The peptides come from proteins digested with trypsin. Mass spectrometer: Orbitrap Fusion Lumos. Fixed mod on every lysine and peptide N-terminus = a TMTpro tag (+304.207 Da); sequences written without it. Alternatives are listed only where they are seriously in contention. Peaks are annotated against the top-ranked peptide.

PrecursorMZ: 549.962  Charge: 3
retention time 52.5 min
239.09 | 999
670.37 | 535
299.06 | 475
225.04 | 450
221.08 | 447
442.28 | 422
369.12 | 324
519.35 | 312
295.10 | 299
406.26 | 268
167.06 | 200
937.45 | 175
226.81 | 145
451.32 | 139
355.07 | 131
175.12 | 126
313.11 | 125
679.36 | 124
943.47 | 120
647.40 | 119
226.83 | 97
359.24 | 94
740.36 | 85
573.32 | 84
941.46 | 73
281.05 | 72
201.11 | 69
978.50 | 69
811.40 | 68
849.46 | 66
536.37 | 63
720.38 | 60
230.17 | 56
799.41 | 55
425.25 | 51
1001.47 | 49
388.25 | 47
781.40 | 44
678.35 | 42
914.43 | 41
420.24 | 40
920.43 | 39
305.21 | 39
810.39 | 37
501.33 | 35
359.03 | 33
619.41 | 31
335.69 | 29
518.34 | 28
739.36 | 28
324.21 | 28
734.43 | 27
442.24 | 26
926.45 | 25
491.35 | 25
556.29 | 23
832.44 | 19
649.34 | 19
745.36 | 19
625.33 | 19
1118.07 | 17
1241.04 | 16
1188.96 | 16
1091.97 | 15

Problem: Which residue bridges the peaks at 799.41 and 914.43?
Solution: The gap amounts to 115.02; the matching residue is aspartate (D) at residue mass 115.03.

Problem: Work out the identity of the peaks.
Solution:
175.12	y1+
305.21	whole tag
335.69	y6++
406.26	b1+
425.25	y4-NH3+
442.28	y4+
491.35	a2+
501.33	b2-H2O+
519.35	b2+
556.29	y5-NH3+
573.32	y5+
619.41	a3+
647.40	b3+
670.37	y6+
734.43	b4+
781.40	y7-H2O+
799.41	y7+
832.44	b5-NH3+
849.46	b5+
914.43	y8+
978.50	b6+
1001.47	y9+

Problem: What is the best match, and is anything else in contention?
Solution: TLQSDEPMPVAR (99%)

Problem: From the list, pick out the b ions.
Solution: b1, b2, b3, b4, b5 and b6.

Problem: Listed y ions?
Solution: y1, y4, y5, y6, y7, y8 and y9.